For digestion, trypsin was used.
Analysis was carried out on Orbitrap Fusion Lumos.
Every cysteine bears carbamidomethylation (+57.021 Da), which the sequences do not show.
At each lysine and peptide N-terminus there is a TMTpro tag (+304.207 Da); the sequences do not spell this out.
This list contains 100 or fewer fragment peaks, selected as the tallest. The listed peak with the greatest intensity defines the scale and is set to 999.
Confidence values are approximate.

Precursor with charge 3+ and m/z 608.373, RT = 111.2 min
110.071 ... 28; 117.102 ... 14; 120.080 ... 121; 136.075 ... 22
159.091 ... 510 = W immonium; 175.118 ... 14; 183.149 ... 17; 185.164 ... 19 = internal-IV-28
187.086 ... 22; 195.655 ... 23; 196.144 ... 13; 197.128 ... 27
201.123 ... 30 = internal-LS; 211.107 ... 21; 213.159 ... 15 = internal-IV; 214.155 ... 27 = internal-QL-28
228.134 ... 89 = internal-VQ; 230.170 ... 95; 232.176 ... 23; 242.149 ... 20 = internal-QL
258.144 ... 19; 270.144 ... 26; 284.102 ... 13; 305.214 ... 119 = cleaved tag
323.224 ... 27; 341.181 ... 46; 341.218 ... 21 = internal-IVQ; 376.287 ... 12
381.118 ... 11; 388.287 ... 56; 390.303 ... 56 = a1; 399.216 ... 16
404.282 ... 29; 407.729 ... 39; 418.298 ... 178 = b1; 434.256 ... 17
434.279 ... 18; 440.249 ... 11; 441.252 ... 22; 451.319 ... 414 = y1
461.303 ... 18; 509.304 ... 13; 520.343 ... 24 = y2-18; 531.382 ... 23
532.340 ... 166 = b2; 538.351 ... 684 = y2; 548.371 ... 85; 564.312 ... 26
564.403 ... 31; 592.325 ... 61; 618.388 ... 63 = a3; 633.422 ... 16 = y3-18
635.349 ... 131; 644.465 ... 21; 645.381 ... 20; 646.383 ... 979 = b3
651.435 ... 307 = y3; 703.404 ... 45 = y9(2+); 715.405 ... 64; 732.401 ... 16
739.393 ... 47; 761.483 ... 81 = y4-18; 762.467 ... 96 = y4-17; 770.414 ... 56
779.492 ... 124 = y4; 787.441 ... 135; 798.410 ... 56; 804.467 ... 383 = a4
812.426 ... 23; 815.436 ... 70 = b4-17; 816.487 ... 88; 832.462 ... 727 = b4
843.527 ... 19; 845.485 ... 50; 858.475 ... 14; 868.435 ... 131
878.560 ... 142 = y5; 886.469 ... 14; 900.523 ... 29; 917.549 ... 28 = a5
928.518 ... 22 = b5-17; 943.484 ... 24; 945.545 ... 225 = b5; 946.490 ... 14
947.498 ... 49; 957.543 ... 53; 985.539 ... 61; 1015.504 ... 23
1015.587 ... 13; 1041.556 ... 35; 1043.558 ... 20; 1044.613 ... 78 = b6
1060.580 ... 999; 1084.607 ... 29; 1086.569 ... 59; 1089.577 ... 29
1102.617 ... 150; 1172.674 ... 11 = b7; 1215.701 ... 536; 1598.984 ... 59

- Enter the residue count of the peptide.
  A total of 10 residues.

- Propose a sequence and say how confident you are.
  INNWIVQLSK
Certainty: secure

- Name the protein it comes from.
  Upstream stimulatory factor 1 (Usf1, Q61069), residues 215 to 224 (not unique: other genes encoding it, 1).